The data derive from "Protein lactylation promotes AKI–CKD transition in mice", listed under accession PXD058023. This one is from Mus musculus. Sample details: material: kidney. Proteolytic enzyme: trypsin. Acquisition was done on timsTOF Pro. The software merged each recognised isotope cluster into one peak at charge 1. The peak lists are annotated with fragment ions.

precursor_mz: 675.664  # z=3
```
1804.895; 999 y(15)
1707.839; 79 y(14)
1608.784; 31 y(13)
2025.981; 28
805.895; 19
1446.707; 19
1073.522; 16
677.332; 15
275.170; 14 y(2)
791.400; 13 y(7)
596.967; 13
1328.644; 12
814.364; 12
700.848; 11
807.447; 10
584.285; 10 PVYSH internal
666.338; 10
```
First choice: GYPVYSHTEK(+72.02)SNIAMQK (35%) / another sequence or form (65%)
Observed mass: 2023.970 Da